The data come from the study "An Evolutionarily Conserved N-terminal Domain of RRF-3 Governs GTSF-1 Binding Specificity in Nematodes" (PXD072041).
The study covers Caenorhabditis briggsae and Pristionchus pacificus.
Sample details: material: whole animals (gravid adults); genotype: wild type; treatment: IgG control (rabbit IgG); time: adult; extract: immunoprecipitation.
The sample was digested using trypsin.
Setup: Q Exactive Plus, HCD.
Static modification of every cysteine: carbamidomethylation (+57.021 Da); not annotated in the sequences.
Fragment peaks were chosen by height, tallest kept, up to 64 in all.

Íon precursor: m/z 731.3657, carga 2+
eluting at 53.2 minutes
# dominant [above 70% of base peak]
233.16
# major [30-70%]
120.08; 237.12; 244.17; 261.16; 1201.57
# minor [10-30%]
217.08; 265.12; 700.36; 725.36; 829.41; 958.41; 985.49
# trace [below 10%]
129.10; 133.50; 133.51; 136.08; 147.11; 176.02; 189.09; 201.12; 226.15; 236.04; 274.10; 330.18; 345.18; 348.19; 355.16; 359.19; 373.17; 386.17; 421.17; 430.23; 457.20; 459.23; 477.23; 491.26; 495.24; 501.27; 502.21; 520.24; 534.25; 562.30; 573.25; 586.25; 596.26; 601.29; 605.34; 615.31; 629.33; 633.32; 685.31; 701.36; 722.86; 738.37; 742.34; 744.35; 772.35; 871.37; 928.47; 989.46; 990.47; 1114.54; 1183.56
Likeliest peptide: FISEGVEAQAADPK
Certainty: firm
Modifications: none | Calculated mass: 1460.7147 Da | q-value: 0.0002 | Protein match: ATP synthase subunit b (WBGene00089743, A0A454Y653)
Assignments: [(147.11, "y1"), (244.17, "y2"), (359.19, "y3"), (430.23, "y4"), (501.27, "y5"), (629.33, "y6"), (700.36, "y7"), (829.41, "y8"), (928.47, "y9"), (985.49, "y10"), (1114.54, "y11"), (1201.57, "y12"), (601.29, "y12^2"), (261.16, "b2"), (348.19, "b3"), (477.23, "b4"), (534.25, "b5"), (633.32, "b6"), (129.10, "y1-H2O"), (226.15, "y2-H2O"), (1183.56, "y12-H2O"), (330.18, "b3-H2O"), (459.23, "b4-H2O"), (615.31, "b6-H2O"), (744.35, "b7-H2O"), (233.16, "a2"), (722.86, "prec-NH3^2"), (189.09, "int. SE-CO"), (201.12, "int. IS"), (217.08, "int. SE"), (274.10, "int. SEG"), (355.16, "int. AADP"), (373.17, "int. SEGV"), (386.17, "int. QAAD"), (120.08, "immonium F")]